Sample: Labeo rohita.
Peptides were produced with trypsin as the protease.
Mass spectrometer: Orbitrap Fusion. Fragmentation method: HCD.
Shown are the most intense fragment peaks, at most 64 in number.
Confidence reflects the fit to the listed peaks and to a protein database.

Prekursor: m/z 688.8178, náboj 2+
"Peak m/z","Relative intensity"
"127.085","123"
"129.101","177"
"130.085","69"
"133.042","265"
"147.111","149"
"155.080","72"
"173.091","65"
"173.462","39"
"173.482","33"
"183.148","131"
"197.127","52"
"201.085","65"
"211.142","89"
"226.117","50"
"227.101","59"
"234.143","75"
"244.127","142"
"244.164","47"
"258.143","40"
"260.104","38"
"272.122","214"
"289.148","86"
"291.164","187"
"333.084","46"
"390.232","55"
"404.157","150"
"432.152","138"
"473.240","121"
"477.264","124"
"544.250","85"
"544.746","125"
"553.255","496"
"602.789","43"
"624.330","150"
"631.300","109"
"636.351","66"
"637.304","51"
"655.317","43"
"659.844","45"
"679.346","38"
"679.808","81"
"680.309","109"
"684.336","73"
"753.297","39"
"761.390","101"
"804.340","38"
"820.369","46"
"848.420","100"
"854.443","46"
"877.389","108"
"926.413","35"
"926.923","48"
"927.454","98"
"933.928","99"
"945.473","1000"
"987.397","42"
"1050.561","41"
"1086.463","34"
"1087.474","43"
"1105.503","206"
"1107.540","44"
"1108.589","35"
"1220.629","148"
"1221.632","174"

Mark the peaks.
147.111 -> y1; 234.143 -> y2; 291.164 -> y3; 390.232 -> y4; 477.264 -> y5; 624.330 -> y6; 761.390 -> y7; 848.420 -> y8; 945.473 -> y9; 473.240 -> y9²⁺; 1105.503 -> y10; 553.255 -> y10²⁺; 602.789 -> y11²⁺; 631.300 -> y12²⁺; 272.122 -> b3; 432.152 -> b4; 753.297 -> b7; 987.397 -> b9; 1086.463 -> b10; 129.101 -> y1-H2O; 130.085 -> y1-NH3; 927.454 -> y9-H2O; 544.250 -> y10-H2O²⁺; 544.746 -> y10-NH3²⁺; 244.127 -> a3; 404.157 -> a4; 679.808 -> parent-H2O²⁺; 260.104 -> internal VC(+57.02); 655.317 -> internal PSHFSV; 133.042 -> immonium C(cam); 680.309 -> parent-H2O²⁺ isotope; 1087.474 -> b10 isotope

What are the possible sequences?
N(+0.98)GVC(+57.02)PSHFSVGSK
Assignment confidence: 0.99

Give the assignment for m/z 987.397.
m/z 987.397 is labelled b9, which refers to the first 9 residues (NGVCPSHFS), charge 1+.